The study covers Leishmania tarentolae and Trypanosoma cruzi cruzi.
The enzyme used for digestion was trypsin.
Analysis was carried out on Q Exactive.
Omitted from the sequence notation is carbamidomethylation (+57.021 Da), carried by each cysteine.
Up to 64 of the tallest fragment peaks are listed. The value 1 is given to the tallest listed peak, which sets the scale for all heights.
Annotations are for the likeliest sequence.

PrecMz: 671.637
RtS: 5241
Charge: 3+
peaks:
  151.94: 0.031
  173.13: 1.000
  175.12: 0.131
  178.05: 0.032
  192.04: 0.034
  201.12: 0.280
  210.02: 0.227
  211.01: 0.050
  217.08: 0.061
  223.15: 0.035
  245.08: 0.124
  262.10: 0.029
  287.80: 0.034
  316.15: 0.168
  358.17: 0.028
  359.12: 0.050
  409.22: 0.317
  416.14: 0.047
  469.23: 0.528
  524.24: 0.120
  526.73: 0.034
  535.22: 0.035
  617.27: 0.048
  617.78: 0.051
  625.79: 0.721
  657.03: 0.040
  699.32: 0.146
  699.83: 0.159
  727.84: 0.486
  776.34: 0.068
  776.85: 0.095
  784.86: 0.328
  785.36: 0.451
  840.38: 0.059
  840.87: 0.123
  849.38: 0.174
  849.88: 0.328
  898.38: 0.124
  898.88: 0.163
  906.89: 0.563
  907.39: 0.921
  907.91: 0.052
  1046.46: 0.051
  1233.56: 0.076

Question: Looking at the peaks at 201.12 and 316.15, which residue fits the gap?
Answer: With a residue mass of 115.03, aspartate (D) matches the gap of 115.03.

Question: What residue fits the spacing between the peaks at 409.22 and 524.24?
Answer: For a gap of 115.02, the match is aspartate (D), with residue mass 115.03.

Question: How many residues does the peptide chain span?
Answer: Number of residues: 18.

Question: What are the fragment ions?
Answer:
m/z 175.12: y1 +R
m/z 409.22: y3 +YA
m/z 524.24: y4 +D
m/z 469.23: y8^2
m/z 526.73: y9^2 +D
m/z 625.79: y11^2 +PT
m/z 699.32: y12^2 +F
m/z 727.84: y13^2 +G
m/z 784.86: y14^2 +N
m/z 849.38: y15^2 +E
m/z 906.89: y16^2 +D
m/z 201.12: b2 +SL
m/z 316.15: b3 +D
m/z 617.27: y11-17^2
m/z 776.34: y14-17^2
m/z 840.38: y15-18^2
m/z 840.87: y15-17^2
m/z 898.38: y16-17^2
m/z 173.13: a2
m/z 217.08: int. TD
m/z 245.08: int. DE
m/z 359.12: int. DEN
m/z 416.14: int. DENG
m/z 699.83: y12^2 isotope
m/z 776.85: y14-17^2 isotope
m/z 785.36: y14^2 isotope
m/z 849.88: y15^2 isotope
m/z 898.88: y16-17^2 isotope
m/z 907.39: y16^2 isotope

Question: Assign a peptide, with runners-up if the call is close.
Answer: SLDENGFPTDARADDYAR
How sure: 0.99

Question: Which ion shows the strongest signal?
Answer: m/z 173.13 is due to a2, that is, the first 2 residues (SL), charge 1+, minus CO.

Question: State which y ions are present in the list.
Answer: y1, y3, y4, y8, y9, y11, y12, y13, y14, y15 and y16.

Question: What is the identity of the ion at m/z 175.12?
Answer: Peak at m/z 175.12, assigned y1: the last residue (R), charge 1+.